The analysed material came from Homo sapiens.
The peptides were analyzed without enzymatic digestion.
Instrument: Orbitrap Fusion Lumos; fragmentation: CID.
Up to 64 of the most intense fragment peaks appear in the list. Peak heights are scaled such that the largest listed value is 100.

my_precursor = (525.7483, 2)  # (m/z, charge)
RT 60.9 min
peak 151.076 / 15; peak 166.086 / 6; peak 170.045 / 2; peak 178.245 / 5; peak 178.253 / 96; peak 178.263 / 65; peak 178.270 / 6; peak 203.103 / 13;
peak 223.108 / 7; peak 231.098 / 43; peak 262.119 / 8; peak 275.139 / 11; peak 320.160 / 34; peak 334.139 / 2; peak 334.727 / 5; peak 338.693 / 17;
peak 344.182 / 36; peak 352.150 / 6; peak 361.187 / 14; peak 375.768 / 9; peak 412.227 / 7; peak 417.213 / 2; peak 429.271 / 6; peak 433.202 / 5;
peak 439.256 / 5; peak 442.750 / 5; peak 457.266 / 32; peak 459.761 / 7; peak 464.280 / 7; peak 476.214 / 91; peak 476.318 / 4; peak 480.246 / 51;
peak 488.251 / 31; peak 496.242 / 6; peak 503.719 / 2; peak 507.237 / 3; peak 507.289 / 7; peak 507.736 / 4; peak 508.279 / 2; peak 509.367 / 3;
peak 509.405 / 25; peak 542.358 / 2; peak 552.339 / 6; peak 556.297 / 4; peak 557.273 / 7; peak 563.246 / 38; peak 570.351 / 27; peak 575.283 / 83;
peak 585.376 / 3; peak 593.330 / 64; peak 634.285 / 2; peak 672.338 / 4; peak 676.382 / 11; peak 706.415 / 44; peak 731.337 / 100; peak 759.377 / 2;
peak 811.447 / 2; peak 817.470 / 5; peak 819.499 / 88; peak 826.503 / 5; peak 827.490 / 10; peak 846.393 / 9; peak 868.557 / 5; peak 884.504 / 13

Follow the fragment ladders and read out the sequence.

Neutral precursor mass: 1049.482 Da, from m/z 525.7483 at charge 2+.

The y series is read from the C-terminus and starts from water plus a proton (19.018):
y(n) 476.214: +457.196 = a gap (residues unknown)
y(n) 563.246: +87.032 = S
y(n) 634.285: +71.039 = A
y(n) 731.337: +97.052 = P
Final y -> MH+: 319.15 = tentatively R + Y, order unknown

In the b series, reading runs from the N-terminus and begins at a proton (1.007):
b(n) 320.160: +319.153 = tentatively R + Y, order unknown
b(n) 417.213: +97.053 = P
b(n) 488.251: +71.038 = A
b(n) 575.283: +87.032 = S
b(n) 672.338: +97.055 = P
b(n) 846.393: +174.055 = tentatively A + C, or S + S, order unknown
How far from the last b ion to MH+ minus water? 186.09 = W

Combined: (319.153 Da)PASP(174.055 Da)W. These steps give only the mass of each gap.

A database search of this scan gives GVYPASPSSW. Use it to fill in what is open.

The gap of 319.153 is GVY, calculated 319.153.
The gap of 174.055 is SS, calculated 174.064.
The peptide's calculated mass is 1049.482 Da.

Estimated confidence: 0.99
Annotated peaks: y_4 at 476.21, y_5 at 563.25, y_6 at 634.29, y_7 at 731.34, b_3 at 320.16, b_4 at 417.21, b_5 at 488.25, b_6 at 575.28, b_7 at 672.34, b_9 at 846.39, b_6-H2O at 557.27
Further peaks fit a co-eluting peptide: TELLLKEGF [z=2] - y_1 at 166.09, y_2 at 223.11, b_2 at 231.10, b_3 at 344.18, y_3 at 352.15, b_4 at 457.27, y_4 at 480.25, b_5 at 570.35, y_5 at 593.33, y_6 at 706.42, y_7 at 819.50, b_7 at 827.49, b_8 at 884.50